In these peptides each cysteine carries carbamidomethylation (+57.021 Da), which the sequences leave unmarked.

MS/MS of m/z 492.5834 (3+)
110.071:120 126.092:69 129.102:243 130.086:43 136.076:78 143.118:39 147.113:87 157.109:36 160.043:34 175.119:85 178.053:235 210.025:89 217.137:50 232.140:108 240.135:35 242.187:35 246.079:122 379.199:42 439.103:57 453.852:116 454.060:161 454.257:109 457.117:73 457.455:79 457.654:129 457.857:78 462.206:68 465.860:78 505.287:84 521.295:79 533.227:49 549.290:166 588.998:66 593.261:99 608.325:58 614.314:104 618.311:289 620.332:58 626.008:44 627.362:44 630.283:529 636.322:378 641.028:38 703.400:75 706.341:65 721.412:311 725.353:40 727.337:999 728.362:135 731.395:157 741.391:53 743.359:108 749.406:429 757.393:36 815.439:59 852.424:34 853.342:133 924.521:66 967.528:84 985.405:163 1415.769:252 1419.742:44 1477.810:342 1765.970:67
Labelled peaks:
110.071	immonium H
157.109	y1-H2O+
175.119	y1+
232.140	y2+
521.295	a5+
533.227	y5+
549.290	b5+
608.325	a6+
618.311	b6-H2O+
630.283	y6+
636.322	b6+
721.412	a7+
727.337	y7+
731.395	b7-H2O+
749.406	b7+
Best hit: SRPAHSLPPGEDGR [very high, 99%]
Theoretical neutral mass: 1474.7277 Da
Explained intensity: 46%
Bond coverage: 7 of 13
Precursor neutral mass: 1474.728 Da
Order taken from the database: S1-H5, G10-D12

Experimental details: Sampled organism(s): Homo sapiens. Recorded for this sample: material: cell lysate immunoprecipitate; genotype: USP20-Flag overexpression; treatment: control IgG pull-down. Protein cleavage by trypsin. The spectra were recorded on Orbitrap Exploris 480. Note that fragments of known charge are reported as if singly charged.